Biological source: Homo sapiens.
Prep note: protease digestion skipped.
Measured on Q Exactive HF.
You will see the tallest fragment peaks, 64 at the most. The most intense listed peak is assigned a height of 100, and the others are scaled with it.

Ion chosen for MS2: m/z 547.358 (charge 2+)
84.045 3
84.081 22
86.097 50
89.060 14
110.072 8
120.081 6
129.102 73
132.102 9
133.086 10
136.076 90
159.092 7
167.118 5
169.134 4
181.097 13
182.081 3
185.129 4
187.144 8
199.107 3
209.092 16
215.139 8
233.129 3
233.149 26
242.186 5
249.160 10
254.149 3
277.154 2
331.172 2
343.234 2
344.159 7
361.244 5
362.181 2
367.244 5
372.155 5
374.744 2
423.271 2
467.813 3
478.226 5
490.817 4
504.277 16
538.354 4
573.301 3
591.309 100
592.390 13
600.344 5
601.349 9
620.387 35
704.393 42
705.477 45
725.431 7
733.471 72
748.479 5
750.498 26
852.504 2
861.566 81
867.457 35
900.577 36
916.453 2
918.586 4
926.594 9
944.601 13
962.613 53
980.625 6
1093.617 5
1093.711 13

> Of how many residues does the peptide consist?
Peptide length = 10 residues.

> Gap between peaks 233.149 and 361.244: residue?
Measured gap 128.095 versus residue mass 128.095: a match to lysine (K).

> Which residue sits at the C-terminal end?
Leucine or isoleucine [L/I].

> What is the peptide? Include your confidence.
LPRPGVIKTI (99%)

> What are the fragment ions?
84.081 (imm. K-NH3), 86.097 (imm. L/I), 132.102 (y1), 215.139 (y2-H2O), 233.149 (y2), 254.149 (internal-PGV), 343.234 (y3-H2O), 361.244 (y3), 367.244 (b3), 490.817 (y9++), 538.354 (parent-H2O++), 592.390 (a6), 620.387 (b6), 705.477 (a7), 733.471 (b7), 861.566 (b8), 944.601 (b9-H2O), 962.613 (b9), 980.625 (y9), 1093.711 (parent)

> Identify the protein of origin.
Fos-related antigen 2 (FOSL2, P15408), residues 97 to 106.

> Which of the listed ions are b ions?
b3, b6, b7, b8 and b9.

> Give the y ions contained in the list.
y1, y2, y3 and y9.

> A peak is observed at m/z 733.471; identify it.
Ion: b7. m/z: 733.471. Corresponds to the first 7 residues (LPRPGVI), charge 1+.